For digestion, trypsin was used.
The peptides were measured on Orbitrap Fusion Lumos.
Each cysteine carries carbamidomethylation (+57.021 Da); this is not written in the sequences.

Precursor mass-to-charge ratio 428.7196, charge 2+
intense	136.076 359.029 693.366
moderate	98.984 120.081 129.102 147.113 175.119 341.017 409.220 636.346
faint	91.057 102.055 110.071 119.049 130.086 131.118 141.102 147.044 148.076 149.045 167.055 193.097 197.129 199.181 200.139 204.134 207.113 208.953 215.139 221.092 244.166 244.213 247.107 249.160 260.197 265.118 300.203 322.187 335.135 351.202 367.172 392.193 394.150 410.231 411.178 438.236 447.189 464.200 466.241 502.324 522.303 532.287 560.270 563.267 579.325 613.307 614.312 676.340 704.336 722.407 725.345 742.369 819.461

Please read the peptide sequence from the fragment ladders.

Precursor at m/z 428.7196 and 2+, hence neutral mass 855.425 Da.

y ladder, read from the C-terminal end, beginning with water plus a proton (19.018):
y1 175.119: +156.101 = R
y2 322.187: +147.068 = F
y3 409.220: +87.033 = S
y4 522.303: +113.083 = L/I
y5 636.346: +114.043 = N
y6 693.366: +57.020 = G
Intact peptide (MH+) less the final y ion: 163.07 = Y

b ladder as read from the N-terminus, with a proton (1.007) as the base:
b2 221.092: +220.085 = a gap that fits G + Y (order open)
b3 335.135: +114.043 = N

Peptide matched to the spectrum: YGNISFR, computed mass 855.424 Da. The steps do not tell L from I, so the letters chosen there are not shown by the ladders.

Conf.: 99%
Peak annotations:
* 120.08 = imm F
* 136.08 = imm Y
* 175.12 = y_1
* 193.10 = a_2
* 221.09 = b_2
* 322.19 = y_2
* 335.14 = b_3
* 392.19 = y_3-NH3
* 409.22 = y_3
* 522.30 = y_4
* 636.35 = y_5
* 676.34 = y_6-NH3
* 693.37 = y_6